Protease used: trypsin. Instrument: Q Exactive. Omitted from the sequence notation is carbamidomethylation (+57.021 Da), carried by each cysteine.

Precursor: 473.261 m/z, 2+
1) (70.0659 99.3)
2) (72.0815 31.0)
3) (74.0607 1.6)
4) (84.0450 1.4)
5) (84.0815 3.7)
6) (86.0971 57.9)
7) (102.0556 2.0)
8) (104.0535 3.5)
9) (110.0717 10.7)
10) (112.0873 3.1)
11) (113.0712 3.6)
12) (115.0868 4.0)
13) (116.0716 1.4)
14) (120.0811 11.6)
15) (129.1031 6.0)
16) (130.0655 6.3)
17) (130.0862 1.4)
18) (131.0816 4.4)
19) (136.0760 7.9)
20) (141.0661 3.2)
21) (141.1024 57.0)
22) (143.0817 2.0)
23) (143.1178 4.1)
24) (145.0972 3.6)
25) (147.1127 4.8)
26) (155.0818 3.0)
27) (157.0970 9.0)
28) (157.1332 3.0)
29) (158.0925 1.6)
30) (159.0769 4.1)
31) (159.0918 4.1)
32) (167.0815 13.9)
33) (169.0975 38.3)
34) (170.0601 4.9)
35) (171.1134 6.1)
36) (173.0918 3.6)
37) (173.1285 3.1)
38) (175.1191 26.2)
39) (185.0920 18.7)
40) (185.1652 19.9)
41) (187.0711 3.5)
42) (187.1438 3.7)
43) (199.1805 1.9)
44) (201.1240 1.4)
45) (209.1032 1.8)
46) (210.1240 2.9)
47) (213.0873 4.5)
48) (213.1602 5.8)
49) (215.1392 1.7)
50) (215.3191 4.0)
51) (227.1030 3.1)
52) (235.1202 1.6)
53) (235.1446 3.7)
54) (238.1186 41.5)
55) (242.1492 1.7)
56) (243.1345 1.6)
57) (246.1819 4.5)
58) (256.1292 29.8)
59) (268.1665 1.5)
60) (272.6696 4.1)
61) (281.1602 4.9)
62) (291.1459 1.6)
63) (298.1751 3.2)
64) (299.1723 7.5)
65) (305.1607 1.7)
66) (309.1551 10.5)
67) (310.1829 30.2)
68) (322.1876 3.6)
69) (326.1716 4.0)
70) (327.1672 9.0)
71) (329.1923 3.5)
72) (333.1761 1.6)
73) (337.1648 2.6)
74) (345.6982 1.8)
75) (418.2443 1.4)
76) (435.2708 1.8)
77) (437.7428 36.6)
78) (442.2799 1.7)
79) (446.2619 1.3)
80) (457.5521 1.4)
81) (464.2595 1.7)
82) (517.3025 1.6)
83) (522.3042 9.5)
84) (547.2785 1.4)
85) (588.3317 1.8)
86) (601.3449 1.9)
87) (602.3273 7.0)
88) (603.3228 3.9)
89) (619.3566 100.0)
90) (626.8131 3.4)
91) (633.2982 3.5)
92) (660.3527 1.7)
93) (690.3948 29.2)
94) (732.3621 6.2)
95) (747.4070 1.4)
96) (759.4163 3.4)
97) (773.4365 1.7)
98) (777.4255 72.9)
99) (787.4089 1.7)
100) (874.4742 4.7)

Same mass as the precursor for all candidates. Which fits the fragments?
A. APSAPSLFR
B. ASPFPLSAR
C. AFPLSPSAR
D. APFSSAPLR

Choice A, APSAPSLFR. Matches among the b and y ions: 14 for A, 7 for B, 3 for C and 5 for D.

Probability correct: 99%
Assignments: immonium P = 70.0659; immonium L/I = 86.0971; immonium R-NH3 = 112.0873; immonium F = 120.0811; internal SA-CO = 131.0816; internal SA-H2O = 141.0661; a2 = 141.1024; internal PS-CO = 157.0970; y1-NH3 = 158.0925; internal SA = 159.0769; internal PS-H2O = 167.0815; b2 = 169.0975; internal SL-CO = 173.1285; y1 = 175.1191; internal PS = 185.0920; internal SL = 201.1240; b3-H2O = 238.1186; b3 = 256.1292; internal PSL = 298.1751; a4 = 299.1723; y2-NH3 = 305.1607; b4-H2O = 309.1551; y5^2 = 310.1829; y2 = 322.1876; b4 = 327.1672; y6^2 = 345.6982; y3-NH3 = 418.2443; y3 = 435.2708; y8^2 = 437.7428; precursor-H2O^2 = 464.2595; y4 = 522.3042; y5-H2O = 601.3449; y5-NH3 = 602.3273; y5 = 619.3566; y6 = 690.3948; y7-H2O = 759.4163; y7 = 777.4255; y8 = 874.4742